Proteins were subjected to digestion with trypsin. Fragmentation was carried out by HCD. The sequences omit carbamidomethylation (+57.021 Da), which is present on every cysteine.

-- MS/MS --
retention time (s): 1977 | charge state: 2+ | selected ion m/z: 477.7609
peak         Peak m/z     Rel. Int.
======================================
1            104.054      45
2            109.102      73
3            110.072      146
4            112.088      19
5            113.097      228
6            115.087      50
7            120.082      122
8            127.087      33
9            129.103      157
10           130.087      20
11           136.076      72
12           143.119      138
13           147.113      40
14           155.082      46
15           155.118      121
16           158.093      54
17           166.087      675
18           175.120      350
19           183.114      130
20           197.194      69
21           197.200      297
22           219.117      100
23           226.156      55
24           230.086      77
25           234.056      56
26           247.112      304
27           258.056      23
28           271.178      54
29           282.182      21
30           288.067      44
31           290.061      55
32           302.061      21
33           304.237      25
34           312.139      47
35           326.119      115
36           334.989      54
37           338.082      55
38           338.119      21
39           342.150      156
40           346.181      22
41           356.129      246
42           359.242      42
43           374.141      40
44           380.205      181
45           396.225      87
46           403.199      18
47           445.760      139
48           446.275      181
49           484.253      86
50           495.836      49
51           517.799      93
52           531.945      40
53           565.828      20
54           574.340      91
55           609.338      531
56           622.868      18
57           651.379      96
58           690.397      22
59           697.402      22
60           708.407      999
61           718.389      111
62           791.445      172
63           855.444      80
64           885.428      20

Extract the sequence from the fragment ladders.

A neutral mass of 953.507 Da follows from the precursor at m/z 477.7609 with charge 2+.

y series, C-terminal residue first, counted from water plus a proton (19.018):
y1 175.120: +156.102 = R
y3 359.242: +184.122 = a gap that could be A + L/I
y4 446.275: +87.033 = S
y5 609.338: +163.063 = Y
y6 708.407: +99.069 = V
y7 855.444: +147.037 = M(+15.99)
Spacing between the final y ion and MH+: 99.07 = V

From the N-terminus, the b series, with one proton (1.007) as its origin:
b2 247.112: +246.105 = a gap that could be M(+15.99) + V
b3 346.181: +99.069 = V

From these steps alone: VM[Oxidation]VYS[184.122 Da]R.

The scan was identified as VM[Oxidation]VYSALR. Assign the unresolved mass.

AL weighs 184.121, for the gap of 184.122.
Peptide mass: 953.500 Da (calculated).

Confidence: high, 99%
Peak annotations: immonium M = 104.054; immonium R-NH3 = 112.088; immonium Y = 136.076; y1-NH3 = 158.093; y1 = 175.120; b2-CH4SO = 183.114; a2 = 219.117; b2 = 247.112; y2-NH3 = 271.178; b3-CH4SO = 282.182; b3 = 346.181; y3 = 359.242; prec-CH4SO++ = 445.760; y4 = 446.275; y5 = 609.338; y6-H2O = 690.397; y6 = 708.407; y7-CH4SO = 791.445; y7 = 855.444